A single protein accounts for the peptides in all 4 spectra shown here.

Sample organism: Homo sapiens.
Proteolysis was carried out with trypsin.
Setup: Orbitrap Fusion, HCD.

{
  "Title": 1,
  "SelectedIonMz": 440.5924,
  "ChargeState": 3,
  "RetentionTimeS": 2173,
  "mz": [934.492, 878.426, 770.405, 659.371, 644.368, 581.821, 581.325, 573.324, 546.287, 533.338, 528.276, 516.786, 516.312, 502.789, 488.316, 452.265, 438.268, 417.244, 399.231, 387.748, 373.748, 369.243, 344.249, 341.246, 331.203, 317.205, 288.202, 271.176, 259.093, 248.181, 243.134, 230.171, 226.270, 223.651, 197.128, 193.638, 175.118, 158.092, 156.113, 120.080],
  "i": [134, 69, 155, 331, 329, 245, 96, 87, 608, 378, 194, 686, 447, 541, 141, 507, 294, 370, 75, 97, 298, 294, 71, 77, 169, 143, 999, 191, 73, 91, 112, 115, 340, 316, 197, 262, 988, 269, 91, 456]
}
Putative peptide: (tmt)-RFQLEELR (99%)
Ion assignments:
120.08: imm(F)
158.09: y1-NH3
175.12: y1
193.64: b1++
230.17: whole tag
243.13: LE internal
259.09: EE internal
271.18: y2-NH3
288.20: y2
331.20: b3++
399.23: y3-H2O
417.24: y3
452.27: b5++
516.31: b2-NH3
516.79: b6++
528.28: y4-H2O
533.34: b2
546.29: y4
573.32: b7++
644.37: b3-NH3
659.37: y5
770.41: y6-NH3
934.49: y7

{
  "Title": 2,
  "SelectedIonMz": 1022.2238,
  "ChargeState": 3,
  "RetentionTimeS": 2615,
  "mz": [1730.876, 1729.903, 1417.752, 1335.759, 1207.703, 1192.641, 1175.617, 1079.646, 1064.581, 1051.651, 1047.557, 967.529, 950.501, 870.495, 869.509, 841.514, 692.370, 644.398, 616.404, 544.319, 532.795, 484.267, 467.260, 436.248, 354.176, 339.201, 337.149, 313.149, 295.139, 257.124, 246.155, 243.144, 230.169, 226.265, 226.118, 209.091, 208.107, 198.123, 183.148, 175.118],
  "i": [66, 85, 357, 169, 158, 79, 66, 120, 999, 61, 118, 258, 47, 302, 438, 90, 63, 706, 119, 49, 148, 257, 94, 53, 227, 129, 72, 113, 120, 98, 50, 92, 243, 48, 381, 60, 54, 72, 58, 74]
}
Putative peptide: (ac)-MLK(tmt)PQPLQQPSQPQQPPPTQQAVAR (99%)
Ion assignments:
175.12: y1
198.12: PQ-CO internal
226.12: PQ internal
230.17: whole tag
246.16: y2
257.12: QQ internal
295.14: QPS-H2O internal
313.15: QPS internal
339.20: QPL internal
354.18: QQP internal
467.26: QPLQ internal
484.27: y9++
532.80: y10++
544.32: y5
616.40: a3
644.40: b3
692.37: PQPLQQ internal
841.51: a5
869.51: b5
950.50: y9-NH3
967.53: y9
1047.56: y10-NH3
1051.65: a7
1064.58: y10
1079.65: b7
1175.62: y11-NH3
1192.64: y11
1207.70: b8
1335.76: b9
1417.75: y13
1729.90: y16

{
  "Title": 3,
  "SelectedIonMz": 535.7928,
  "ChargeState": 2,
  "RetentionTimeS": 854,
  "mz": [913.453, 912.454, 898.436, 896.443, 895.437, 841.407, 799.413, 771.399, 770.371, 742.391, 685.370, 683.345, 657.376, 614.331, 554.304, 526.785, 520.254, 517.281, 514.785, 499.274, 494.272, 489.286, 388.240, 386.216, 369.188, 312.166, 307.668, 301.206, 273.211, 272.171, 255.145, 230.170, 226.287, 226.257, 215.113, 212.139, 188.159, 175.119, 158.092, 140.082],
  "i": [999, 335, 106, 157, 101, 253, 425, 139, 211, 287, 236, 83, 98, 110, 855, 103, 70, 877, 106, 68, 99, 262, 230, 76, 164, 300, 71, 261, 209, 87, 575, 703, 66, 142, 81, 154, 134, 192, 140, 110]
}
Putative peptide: (tmt)-ASEPAGGPR (99%)
Ion assignments:
158.09: y1-NH3
175.12: y1
230.17: whole tag
255.15: y2-NH3
272.17: y2
273.21: a1
301.21: b1
312.17: y3-NH3
369.19: y4-NH3
386.22: y4
388.24: b2
489.29: a3
499.27: b3-H2O
517.28: b3
526.79: p-H2O++
554.30: y6
614.33: b4
657.38: a5
683.35: y7
685.37: b5
742.39: b6
770.37: y8
799.41: b7

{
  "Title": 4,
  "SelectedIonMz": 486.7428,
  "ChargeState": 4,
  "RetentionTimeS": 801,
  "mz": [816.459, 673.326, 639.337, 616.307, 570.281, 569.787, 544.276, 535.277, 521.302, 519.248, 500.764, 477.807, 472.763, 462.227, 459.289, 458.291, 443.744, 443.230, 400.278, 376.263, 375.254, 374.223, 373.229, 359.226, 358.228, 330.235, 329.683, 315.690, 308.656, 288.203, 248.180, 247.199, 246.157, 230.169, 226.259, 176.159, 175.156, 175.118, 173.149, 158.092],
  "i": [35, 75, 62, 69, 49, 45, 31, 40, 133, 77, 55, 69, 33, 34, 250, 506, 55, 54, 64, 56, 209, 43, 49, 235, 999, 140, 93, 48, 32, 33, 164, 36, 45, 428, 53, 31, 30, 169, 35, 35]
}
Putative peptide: (tmt)-GPHHLDNSSPGPGSEAR (99%)
Ion assignments:
158.09: y1-NH3
175.12: y1
230.17: whole tag
246.16: y2
308.66: y6++
329.68: b4++
443.74: b6++
462.23: y4
500.76: b7++
519.25: y5
521.30: b3
535.28: b8-H2O++
544.28: b8++
616.31: y6
673.33: y7

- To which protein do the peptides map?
  Ataxin-2-like protein (ATXN2L, Q8WWM7).

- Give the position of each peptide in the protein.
  MLKPQPLQQPSQPQQPPPTQQAVAR (1-25), ASEPAGGPR (167-175), GPHHLDNSSPGPGSEAR (383-399), RFQLEELR (539-546).

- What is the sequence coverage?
  59 of 1075 residues covered (5%).